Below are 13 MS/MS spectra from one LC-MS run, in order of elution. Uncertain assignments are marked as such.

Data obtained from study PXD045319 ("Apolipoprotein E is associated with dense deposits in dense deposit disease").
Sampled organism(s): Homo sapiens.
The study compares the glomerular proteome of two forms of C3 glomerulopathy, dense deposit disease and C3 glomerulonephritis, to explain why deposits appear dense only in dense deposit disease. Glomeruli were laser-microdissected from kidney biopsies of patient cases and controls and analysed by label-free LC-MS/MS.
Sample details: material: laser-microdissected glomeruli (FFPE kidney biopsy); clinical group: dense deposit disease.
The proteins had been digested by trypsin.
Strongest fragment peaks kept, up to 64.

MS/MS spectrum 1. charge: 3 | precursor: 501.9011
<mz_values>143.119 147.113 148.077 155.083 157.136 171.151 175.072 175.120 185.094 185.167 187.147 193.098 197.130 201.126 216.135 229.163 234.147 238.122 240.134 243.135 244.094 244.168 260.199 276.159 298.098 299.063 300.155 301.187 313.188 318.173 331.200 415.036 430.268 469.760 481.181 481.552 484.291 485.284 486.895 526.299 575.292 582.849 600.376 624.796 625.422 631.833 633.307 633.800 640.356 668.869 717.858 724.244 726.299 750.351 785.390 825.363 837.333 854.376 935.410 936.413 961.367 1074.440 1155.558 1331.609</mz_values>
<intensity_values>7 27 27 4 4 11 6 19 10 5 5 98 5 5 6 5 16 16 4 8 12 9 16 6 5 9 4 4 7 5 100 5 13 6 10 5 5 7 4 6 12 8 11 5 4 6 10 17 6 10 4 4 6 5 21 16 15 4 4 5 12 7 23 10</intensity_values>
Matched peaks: 147.11 y1 +K; 234.15 y2 +S; 331.20 y3 +P; 430.27 y4 +V; 600.38 y6 +GL; 1155.56 y10; 481.18 b7 2+; 1074.44 b8 +L; 216.14 y2-H2O; 313.19 y3-H2O; 633.31 y11-H2O 2+; 633.80 y11-NH3 2+; 193.10 a1; 185.09 internal PS; 197.13 internal VP; 298.10 internal C(cam)H; 300.16 internal EGL
Leading candidate: (cam)-YQC(cam)HEEGLVPSK, probability 0.70

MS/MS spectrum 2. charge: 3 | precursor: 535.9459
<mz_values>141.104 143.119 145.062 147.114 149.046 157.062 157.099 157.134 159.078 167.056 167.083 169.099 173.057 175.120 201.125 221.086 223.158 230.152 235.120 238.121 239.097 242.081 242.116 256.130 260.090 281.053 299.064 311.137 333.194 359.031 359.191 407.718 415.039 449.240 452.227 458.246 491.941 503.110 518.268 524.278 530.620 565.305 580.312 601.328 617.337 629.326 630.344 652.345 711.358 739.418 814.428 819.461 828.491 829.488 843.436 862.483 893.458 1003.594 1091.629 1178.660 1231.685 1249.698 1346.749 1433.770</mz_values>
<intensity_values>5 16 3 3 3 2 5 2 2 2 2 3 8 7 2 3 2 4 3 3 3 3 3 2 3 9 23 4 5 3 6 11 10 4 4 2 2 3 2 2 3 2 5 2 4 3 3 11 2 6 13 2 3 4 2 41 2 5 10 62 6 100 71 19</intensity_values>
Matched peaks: 175.12 y1 +R; 452.23 y3 +NY; 652.35 y5 +SI; 862.48 y7 +PI; 1091.63 y9 +SK(me); 1178.66 y10 +S; 1249.70 y11 +A; 1346.75 y12 +P; 1433.77 y13 +S; 173.06 b2 +GD; 260.09 b3 +S; 1231.69 y11-H2O; 242.08 b3-H2O; 145.06 a2; 141.10 internal PA-CO; 159.08 internal AS; 169.10 internal PA; 201.13 internal IS; 230.15 internal SK(me); 238.12 internal SPA-H2O; 256.13 internal SPA
Leading candidate: GDSPASSK(me)PISINYR, probability 0.90
PTMs: methylation on K8 | Error: +0.0 ppm | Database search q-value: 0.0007 | Protein: Fibronectin (FN1, P02751) | Position in protein: 1616-1630 | Species: Homo sapiens | Order not fixed by the main ion series: G1-D2, S7-K8, P9-I10, S11-I12, N13-Y14

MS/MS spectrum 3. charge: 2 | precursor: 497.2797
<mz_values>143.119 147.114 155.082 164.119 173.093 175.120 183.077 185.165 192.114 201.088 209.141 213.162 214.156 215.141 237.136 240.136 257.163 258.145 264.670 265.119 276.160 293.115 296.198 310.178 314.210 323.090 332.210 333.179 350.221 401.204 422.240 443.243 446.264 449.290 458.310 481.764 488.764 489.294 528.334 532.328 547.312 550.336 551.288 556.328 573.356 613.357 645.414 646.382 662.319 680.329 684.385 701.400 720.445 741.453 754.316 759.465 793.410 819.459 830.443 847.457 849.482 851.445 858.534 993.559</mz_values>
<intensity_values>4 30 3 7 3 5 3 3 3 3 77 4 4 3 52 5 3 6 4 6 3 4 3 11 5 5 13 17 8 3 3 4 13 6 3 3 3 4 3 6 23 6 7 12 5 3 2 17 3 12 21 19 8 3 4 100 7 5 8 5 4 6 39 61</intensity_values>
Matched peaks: 147.11 y1 +K; 310.18 y2 +Y; 851.45 y6; 257.16 b2 +K(me)N; 443.24 b3 +W; 556.33 b4 +I; 684.39 b5 +Q; 847.46 b6 +Y; 240.14 b2-NH3; 528.33 a4; 819.46 a6; 488.76 p-NH3 2+; 993.56 p
Leading candidate: K(me)NWIQYK, probability 0.40

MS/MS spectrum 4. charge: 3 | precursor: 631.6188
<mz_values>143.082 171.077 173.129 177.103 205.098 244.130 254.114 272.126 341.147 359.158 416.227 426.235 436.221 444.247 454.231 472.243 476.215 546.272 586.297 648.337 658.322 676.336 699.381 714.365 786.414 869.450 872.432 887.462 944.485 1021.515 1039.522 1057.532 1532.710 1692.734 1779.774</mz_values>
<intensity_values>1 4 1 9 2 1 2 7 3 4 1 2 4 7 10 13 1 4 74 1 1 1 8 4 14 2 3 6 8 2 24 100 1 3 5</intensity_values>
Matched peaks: 546.27 y4; 714.37 y6 +PA; 872.43 y8 +SA; 1532.71 y13; 1692.73 y14 +C(cam); 1779.77 y15 +S; 173.13 a2
Leading candidate: LSC(cam)SYSHWSAPAPQC(pam)K, probability 0.35

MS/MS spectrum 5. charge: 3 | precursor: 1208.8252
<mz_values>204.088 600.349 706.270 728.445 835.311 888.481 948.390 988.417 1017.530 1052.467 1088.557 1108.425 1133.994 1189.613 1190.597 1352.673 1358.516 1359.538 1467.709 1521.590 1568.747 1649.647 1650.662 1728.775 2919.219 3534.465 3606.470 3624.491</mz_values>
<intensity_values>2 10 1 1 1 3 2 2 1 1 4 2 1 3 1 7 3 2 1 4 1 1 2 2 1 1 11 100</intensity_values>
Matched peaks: 600.35 y5; 728.45 y6 +K; 888.48 y7 +C(cam); 1017.53 y8 +E; 1088.56 y9 +A; 1189.61 y10 +T; 1352.67 y11 +Y; 1467.71 y12 +D; 1568.75 y13 +T; 1728.78 y14 +C(cam); 988.42 y16 2+ +SC(cam); 1052.47 y17 2+ +Q; 1133.99 y18 2+ +Y; 2919.22 y23; 706.27 b5; 835.31 b6 +E; 948.39 b7 +L; 1108.43 b8 +C(cam); 1358.52 b10 +SY; 1521.59 b11 +Y; 1649.65 b12 +Q; 3624.49 p; 1650.66 b12 isotope
Leading candidate: K(me)C(cam)QC(cam)DELC(cam)SYYQSC(cam)C(cam)TDYTAEC(cam)KPQVTR, probability 0.75; KC(cam)QC(cam)D(me)ELC(cam)SYYQSC(cam)C(cam)TDYTAEC(cam)KPQVTR, probability 0.10
The fragments leave the site open.
Protein: Vitronectin (VTN, P04004) | Position in protein: 37-64 | Species: Homo sapiens

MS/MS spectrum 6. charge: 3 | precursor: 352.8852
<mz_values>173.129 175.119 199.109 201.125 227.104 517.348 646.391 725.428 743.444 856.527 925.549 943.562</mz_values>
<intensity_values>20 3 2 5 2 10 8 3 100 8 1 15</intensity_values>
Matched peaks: 175.12 y1 +R; 517.35 y4 +SLK(me); 646.39 y5 +E; 743.44 y6 +P; 856.53 y7 +L; 943.56 y8 +S; 201.13 b2 +IS; 725.43 y6-H2O; 925.55 y8-H2O; 173.13 a2; 199.11 internal PE-CO; 227.10 internal PE
Leading candidate: ISLPESLK(me)R, probability 0.85
PTMs: methylation on K8 | Error: -0.1 ppm | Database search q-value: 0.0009 | Protein: Complement C3 (C3, P01024) | Position in protein: 282-290 | Species: Homo sapiens | Order not fixed by the main ion series: S6-K8

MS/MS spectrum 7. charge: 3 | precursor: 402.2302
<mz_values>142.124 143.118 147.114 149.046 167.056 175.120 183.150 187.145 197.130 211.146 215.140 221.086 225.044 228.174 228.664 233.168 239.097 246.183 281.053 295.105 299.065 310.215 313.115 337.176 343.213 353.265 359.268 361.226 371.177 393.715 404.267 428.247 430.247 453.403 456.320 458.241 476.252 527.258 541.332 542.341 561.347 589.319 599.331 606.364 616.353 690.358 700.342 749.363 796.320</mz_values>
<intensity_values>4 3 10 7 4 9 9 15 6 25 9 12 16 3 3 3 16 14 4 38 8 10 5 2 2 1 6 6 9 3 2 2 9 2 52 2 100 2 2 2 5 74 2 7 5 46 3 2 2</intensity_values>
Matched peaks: 147.11 y1 +K; 246.18 y2 +V; 359.27 y3 +L; 456.32 y4 +P; 228.66 y4 2+; 616.35 y5 +C(cam); 361.23 b3 +K(me)AF; 476.25 b4 +D; 749.36 b6 +IC(cam); 228.17 y2-H2O; 599.33 y5-NH3; 197.13 b2-NH3; 343.21 b3-H2O; 458.24 b4-H2O; 310.22 internal PLV; 371.18 internal IC(cam)P
Leading candidate: K(me)AFDIC(cam)PLVK, probability 0.90
PTMs: methylation on K1 and carbamidomethylation on C6 | Error: +0.2 ppm | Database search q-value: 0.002 | Protein: Complement C5 (C5, P01031) | Position in protein: 1154-1163 | Species: Homo sapiens | Order not fixed by the main ion series: K1-F3

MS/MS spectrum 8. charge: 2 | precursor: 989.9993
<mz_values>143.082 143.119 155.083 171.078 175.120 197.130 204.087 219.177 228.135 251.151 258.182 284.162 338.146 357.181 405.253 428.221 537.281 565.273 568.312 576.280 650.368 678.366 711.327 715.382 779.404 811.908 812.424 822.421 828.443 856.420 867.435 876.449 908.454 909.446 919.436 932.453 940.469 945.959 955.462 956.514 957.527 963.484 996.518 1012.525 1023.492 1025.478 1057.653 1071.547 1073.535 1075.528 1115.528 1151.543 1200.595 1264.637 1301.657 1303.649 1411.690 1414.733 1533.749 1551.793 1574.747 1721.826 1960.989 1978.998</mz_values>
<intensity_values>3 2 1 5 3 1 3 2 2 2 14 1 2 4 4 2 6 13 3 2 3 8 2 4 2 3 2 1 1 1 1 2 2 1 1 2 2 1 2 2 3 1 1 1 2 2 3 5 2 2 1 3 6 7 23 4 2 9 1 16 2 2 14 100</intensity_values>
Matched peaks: no assignments
Leading candidate: none found

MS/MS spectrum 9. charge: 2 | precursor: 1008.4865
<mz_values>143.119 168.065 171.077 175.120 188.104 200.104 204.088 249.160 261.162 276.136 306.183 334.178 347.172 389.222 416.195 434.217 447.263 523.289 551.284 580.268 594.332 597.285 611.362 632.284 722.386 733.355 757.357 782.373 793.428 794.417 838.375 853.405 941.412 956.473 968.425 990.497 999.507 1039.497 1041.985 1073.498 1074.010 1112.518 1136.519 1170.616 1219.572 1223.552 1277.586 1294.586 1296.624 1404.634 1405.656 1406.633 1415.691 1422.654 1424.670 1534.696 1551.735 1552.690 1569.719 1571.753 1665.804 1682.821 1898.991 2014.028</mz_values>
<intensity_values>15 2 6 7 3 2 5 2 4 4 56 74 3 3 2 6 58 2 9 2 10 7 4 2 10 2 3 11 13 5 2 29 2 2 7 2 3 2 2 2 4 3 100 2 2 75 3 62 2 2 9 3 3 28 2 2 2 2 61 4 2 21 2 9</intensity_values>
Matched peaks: 175.12 y1 +R; 434.22 y3 +VC(cam); 597.29 y4 +Y; 782.37 y6 +GQ; 853.41 y7 +A; 968.43 y8 +D; 1136.52 y10 +PA; 1223.55 y11 +S; 1294.59 y12 +A; 1422.65 y13 +Q; 1569.72 y14 +F; 1682.82 y15 +I; 334.18 b2 +(cam)-LY; 447.26 b3 +I; 594.33 b4 +F; 722.39 b5 +Q; 793.43 b6 +A; 1404.63 y13-H2O; 1552.69 y14-NH3; 143.12 a1; 306.18 a2; 200.10 internal QA; 261.16 internal IF; 276.14 internal FQ; 347.17 internal FQA; 389.22 internal IFQ
Leading candidate: (cam)-LYIFQASPADAGQYVC(cam)R, probability 0.75

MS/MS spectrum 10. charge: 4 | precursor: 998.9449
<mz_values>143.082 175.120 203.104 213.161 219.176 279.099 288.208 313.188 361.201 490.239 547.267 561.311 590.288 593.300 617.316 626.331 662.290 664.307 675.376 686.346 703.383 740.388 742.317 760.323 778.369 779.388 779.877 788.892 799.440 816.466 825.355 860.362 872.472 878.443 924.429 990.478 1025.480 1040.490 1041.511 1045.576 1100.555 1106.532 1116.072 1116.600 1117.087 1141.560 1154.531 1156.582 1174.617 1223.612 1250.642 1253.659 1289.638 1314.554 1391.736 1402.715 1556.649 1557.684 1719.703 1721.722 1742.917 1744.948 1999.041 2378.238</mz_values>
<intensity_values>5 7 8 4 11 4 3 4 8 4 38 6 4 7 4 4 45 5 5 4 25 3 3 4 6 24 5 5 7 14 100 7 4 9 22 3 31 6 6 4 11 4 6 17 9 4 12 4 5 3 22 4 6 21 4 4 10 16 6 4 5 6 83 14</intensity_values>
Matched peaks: 175.12 y1 +R; 361.20 y2 +W; 490.24 y3 +E; 547.27 y4 +G; 662.29 y5 +N(deam); 825.36 y6 +Y; 924.43 y7 +V; 1025.48 y8 +T; 1154.53 y9 +E; 1314.55 y10 +C(cam); 1556.65 y13 +GGQ; 1719.70 y14 +Y; 860.36 y14 2+; 143.08 b2 +AA; 313.19 b4 +LG; 590.29 b6 +YN; 703.38 b7 +I; 816.47 b8 +L; 1045.58 b10 +TQ; 1174.62 b11 +E; 1289.64 b12 +D; 686.35 b7-NH3; 799.44 b8-NH3; 279.10 internal YD
Leading candidate: AALGYNILTQEDAQSVYDASYYGGQC(cam)ETVYN(deam)GEWR, probability 0.99
PTMs: carbamidomethylation on C26 and deamidation on N31 | Error: +0.6 ppm | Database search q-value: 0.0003 | Protein: Complement component C8 alpha chain (C8A, P07357) | Position in protein: 152-186 | Species: Homo sapiens | Order not fixed by the main ion series: L3-G4, Y5-N6, T9-Q10, A13-Y21, G23-Q25

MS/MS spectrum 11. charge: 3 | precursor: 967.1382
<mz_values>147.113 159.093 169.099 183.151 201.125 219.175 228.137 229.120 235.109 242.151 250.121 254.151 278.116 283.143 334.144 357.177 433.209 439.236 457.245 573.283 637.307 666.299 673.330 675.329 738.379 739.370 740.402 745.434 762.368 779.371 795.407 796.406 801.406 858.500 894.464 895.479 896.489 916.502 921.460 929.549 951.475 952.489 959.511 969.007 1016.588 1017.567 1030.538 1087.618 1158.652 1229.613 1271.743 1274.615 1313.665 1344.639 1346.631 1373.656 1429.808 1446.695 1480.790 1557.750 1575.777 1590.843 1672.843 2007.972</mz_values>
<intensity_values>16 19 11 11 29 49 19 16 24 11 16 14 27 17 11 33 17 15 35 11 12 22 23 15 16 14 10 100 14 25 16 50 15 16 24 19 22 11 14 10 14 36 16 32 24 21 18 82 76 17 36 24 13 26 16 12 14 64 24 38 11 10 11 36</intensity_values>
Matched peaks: 147.11 y1 +K; 457.25 y3 +FY; 673.33 y5 +TD; 801.41 y6 +K; 637.31 y10 2+; 1344.64 y11 +A; 1672.84 y14 +VQT; 254.15 b2 +(cam)-VP; 439.24 b4 +AN; 795.41 b7 +LEN; 894.46 b8 +V; 951.48 b9 +G; 896.49 y7-H2O
Leading candidate: (cam)-VPANLENVGFEVQTAEDDLKTDFYK, probability 0.35

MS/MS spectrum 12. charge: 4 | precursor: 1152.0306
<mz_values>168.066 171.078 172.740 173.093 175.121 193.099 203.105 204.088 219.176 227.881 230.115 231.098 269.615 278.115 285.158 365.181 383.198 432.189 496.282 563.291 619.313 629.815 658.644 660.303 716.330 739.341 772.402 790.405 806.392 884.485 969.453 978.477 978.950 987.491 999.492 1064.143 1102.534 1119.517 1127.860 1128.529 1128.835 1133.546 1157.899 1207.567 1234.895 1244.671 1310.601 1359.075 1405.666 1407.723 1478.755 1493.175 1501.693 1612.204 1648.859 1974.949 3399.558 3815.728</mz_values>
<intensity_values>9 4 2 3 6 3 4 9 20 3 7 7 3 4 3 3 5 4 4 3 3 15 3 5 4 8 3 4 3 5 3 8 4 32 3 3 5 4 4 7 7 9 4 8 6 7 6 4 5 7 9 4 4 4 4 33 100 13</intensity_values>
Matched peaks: 175.12 y1 +R; 987.49 y8; 1102.53 y9 +D; 629.82 y10 2+ +R; 658.64 y16 3+; 3399.56 y28; 1234.90 y31 3+ +GMD; 3815.73 y32 +L; 173.09 b2 +TA; 230.12 b3 +G; 563.29 b6 +YGI; 790.41 b8 +NI; 978.48 y16-H2O 2+; 978.95 y16-NH3 2+; 432.19 b5-H2O; 660.30 b7-NH3; 772.40 b8-H2O; 278.12 internal GYG; 285.16 internal GIN; 496.28 internal PLSTP
Leading candidate: TAGYGINILGMDPLSTPFDNEFYN(deam)GLC(cam)NRDRDGNTLTYYR, probability 0.60; TAGYGINILGMDPLSTPFDN(deam)EFYNGLC(cam)NRDRDGNTLTYYR, probability 0.15; TAGYGINILGMDPLSTPFDNEFYNGLC(cam)N(deam)RDRDGNTLTYYR, probability 0.10
Protein: Complement component C9 (C9, P02748) | Position in protein: 155-194 | Species: Homo sapiens

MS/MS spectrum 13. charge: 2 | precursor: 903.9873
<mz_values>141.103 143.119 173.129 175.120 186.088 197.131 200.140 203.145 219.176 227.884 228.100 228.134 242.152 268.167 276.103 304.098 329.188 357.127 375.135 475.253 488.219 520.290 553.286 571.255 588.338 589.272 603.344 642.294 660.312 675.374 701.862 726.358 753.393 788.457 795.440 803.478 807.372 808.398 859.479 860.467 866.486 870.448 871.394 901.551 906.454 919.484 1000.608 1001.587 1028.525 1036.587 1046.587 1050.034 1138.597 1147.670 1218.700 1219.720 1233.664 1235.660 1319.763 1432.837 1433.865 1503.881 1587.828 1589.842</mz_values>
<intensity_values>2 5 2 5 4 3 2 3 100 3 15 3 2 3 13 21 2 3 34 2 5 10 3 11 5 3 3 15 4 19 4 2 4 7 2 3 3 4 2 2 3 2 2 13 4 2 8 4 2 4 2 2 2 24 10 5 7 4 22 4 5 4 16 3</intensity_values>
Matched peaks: 475.25 y4; 588.34 y5 +L; 675.37 y6 +S; 788.46 y7 +I; 901.55 y8 +L; 1000.61 y9 +V; 1147.67 y10 +F; 1218.70 y11 +A; 1319.76 y12 +T; 1432.84 y13 +L; 1503.88 y14 +A; 304.10 b2 +(cam)-DM; 375.14 b3 +A; 488.22 b4 +L; 589.27 b5 +T; 660.31 b6 +A; 807.37 b7 +F; 906.45 b8 +V; 1589.84 b14; 200.14 y2-H2O; 329.19 y3-H2O; 357.13 b3-H2O; 571.26 b5-H2O; 642.29 b6-H2O; 276.10 a2; 242.15 internal LQ
Leading candidate: (cam)-DMALTAFVLISLQEAK, probability 0.70